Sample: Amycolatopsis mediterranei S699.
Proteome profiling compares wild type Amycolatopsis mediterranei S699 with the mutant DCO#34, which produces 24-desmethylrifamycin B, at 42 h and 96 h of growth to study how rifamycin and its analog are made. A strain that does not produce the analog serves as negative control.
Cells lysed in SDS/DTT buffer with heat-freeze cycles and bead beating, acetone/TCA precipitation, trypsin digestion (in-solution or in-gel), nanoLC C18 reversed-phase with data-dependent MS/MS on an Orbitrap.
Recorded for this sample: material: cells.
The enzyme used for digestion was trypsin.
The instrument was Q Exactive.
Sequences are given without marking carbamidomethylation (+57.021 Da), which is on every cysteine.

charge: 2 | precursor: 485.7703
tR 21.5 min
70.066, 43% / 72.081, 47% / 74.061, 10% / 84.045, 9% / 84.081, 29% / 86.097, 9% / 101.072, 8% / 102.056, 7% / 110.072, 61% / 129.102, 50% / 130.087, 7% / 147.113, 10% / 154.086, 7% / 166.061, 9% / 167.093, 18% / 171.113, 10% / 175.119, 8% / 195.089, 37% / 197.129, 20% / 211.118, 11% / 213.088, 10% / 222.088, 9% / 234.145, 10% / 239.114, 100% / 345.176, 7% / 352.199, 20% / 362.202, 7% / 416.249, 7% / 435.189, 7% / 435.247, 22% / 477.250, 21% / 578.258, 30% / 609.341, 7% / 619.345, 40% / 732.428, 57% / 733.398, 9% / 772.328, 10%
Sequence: THLASVQSK, 0.99
Modified residues: none; Error: +1.8 ppm; Intensity explained: 67%; Precursor neutral mass: 969.526 Da; Stretches of unproven order: A4-V6
Annotated peaks:
70.066, 43% <unassigned> / 72.081, 47% <imm. V> / 74.061, 10% <a1+> / 84.045, 9% <imm. Q-NH3> / 84.081, 29% <imm. K-NH3> / 86.097, 9% <imm. L/I> / 101.072, 8% <imm. Q> / 102.056, 7% <unassigned> / 110.072, 61% <imm. H> / 129.102, 50% <y1-H2O+> / 130.087, 7% <y1-NH3+> / 147.113, 10% <y1+> / 154.086, 7% <unassigned> / 166.061, 9% <unassigned> / 167.093, 18% <unassigned> / 171.113, 10% <unassigned> / 175.119, 8% <unassigned> / 195.089, 37% <unassigned> / 197.129, 20% <unassigned> / 211.118, 11% <a2+> / 213.088, 10% <unassigned> / 222.088, 9% <unassigned> / 234.145, 10% <y2+> / 239.114, 100% <b2+> / 345.176, 7% <y3-NH3+> / 352.199, 20% <b3+> / 362.202, 7% <y3+> / 416.249, 7% <unassigned> / 435.189, 7% <unassigned> / 435.247, 22% <y8++> / 477.250, 21% <unassigned> / 578.258, 30% <unassigned> / 609.341, 7% <b6+> / 619.345, 40% <y6+> / 732.428, 57% <y7+> / 733.398, 9% <unassigned> / 772.328, 10% <unassigned>